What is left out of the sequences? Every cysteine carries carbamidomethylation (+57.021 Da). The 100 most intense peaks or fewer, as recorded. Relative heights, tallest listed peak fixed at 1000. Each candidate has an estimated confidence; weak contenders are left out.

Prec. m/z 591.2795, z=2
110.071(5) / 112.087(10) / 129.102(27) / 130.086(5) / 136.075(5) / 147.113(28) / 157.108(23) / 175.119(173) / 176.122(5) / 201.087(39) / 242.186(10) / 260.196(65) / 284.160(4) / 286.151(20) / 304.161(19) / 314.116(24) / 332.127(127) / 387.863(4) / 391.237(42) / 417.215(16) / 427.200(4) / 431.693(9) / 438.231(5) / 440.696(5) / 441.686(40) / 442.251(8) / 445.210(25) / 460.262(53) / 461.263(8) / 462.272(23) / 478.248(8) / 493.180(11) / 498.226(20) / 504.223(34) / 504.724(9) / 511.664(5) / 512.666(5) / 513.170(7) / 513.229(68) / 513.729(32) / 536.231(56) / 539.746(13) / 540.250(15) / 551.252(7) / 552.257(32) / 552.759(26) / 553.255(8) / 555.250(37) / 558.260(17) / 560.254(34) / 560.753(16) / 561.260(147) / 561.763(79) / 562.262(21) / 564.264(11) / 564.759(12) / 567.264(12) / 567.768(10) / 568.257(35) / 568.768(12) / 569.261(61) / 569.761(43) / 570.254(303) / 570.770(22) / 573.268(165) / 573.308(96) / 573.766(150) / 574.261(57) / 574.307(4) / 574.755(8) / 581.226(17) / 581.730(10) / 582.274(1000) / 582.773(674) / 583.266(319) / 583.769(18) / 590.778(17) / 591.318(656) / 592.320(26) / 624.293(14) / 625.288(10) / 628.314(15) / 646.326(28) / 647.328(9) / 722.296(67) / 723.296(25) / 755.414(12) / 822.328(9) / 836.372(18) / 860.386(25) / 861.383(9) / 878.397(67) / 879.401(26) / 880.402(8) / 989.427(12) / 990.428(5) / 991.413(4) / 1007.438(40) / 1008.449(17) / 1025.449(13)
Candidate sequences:
1) STLPDADRER and a sodium ion in place of a proton (+21.982 Da), position not fixed by the fragments: 35%
Assigned peaks: prec-H2O++ at 582.274 | prec-H2O++ iso1 at 582.773 | y1 at 175.119 | b7 at 722.296 | b8 at 878.397 | b5 at 536.231 | y3 at 460.262 | b9 at 1007.438 | b9++ at 504.223 | y5 at 646.326 | b8 iso1 at 879.401 | b7 iso1 at 723.296 | b8-H2O at 860.386 | y1-H2O at 157.108 | y2-H2O at 286.151 | y2 at 304.161 | b9 iso1 at 1008.449 | y4-NH3 at 558.260 | y5-H2O at 628.314 | b9-H2O at 989.427 | imm(R-NH3) at 112.087 | b8-H2O iso1 at 861.383 | y5 iso1 at 647.328 | y7-H2O++ at 431.693 | b9++ iso1 at 504.724 | b8 iso2 at 880.402 | y3 iso1 at 461.263 | y3-H2O at 442.251 | y1 iso1 at 176.122 | b9-H2O iso1 at 990.428 | y7++ at 440.696 | b3-H2O at 284.160

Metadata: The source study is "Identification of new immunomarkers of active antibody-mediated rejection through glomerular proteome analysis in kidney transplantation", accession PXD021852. The sample was taken from Homo sapiens. Recorded for this sample: material: laser-microdissected glomeruli from FFPE kidney allograft biopsy. Proteins were digested with trypsin. Instrument used: Orbitrap Fusion Lumos.